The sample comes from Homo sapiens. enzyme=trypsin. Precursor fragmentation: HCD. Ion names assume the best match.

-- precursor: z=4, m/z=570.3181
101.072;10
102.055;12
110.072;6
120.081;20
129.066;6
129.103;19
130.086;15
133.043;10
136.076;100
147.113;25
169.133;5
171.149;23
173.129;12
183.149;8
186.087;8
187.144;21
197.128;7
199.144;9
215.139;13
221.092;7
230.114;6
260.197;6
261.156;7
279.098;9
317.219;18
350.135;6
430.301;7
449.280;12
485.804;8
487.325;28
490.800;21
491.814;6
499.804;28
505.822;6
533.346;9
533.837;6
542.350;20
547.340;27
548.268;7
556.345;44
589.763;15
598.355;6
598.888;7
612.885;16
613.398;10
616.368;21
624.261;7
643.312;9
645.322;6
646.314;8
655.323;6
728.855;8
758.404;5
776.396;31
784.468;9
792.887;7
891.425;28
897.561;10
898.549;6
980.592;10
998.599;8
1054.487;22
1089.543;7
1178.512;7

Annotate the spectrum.
  147.11 y1
  260.20 y2
  317.22 y3
  430.30 y4
  487.33 y5
  616.37 y6
  776.40 y7
  891.43 y8
  1054.49 y9
  784.47 b7
  449.28 b8++
  998.60 b9
  499.80 b9++
  556.35 b10++
  612.89 b11++
  129.10 y1-H2O
  130.09 y1-NH3
  598.36 y6-H2O
  980.59 b9-H2O
  490.80 b9-H2O++
  547.34 b10-H2O++
  187.14 int TI-CO
  197.13 int TI-H2O
  215.14 int TI
  279.10 int YD
  102.06 imm E
  133.04 imm C(cam)
  136.08 imm Y

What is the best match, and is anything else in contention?
LGRKVETITIIYDC(cam)EGLGLK (99%)

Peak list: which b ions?
b7, b8, b9, b10 and b11.

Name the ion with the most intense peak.
m/z 136.076, ion imm Y, the immonium ion of tyrosine.

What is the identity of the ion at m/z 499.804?
m/z 499.804 is b9++: the first 9 residues (LGRKVETIT), charge 2+.

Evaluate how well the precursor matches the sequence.
A theoretical m/z of 570.3173 puts the error at +1.3 ppm.